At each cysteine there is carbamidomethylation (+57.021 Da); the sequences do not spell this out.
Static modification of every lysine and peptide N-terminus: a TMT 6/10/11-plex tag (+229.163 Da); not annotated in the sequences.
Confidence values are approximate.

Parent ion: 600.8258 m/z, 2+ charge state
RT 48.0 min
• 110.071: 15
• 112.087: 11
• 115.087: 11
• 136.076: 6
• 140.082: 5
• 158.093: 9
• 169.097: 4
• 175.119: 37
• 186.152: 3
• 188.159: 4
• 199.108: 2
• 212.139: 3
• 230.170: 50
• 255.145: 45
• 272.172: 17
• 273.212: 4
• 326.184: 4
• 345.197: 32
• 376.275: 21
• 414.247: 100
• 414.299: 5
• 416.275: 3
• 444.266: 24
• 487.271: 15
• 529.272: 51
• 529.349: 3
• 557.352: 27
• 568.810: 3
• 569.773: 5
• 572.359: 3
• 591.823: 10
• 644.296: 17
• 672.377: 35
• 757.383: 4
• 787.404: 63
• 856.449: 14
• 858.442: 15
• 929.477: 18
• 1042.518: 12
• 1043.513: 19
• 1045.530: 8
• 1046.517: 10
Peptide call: ALEEDAAPR
Conf.: low
Not ruled out: ALEEADAPR (very low)
The order of two neighbouring residues is in doubt.
Neutral mass: 1199.637 Da
Annotation, assuming the first: 414.247 -> y4, 787.404 -> b5, 529.272 -> y5, 230.170 -> tag ion, 255.145 -> y2-NH3, 175.119 -> y1, 672.377 -> b4, 929.477 -> b7, 272.172 -> y2, 858.442 -> b6, 112.087 -> Imm-R-NH3, 591.823 -> precursor-H2O++, 158.093 -> y1-NH3, 273.212 -> a1, 169.097 -> AP internal, 326.184 -> y3-NH3

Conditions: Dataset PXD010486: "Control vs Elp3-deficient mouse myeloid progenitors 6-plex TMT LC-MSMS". Source species: Mus musculus. Sample conditions: material: bone marrow myeloid progenitor cells (Lineage- Sca1- Kit+); genotypes mixed: control (Elp3 floxed) and Elp3-deficient (Elp3 floxed vav-iCre), 3 each. Peptides were generated by digestion with trypsin. MS used: Q Exactive.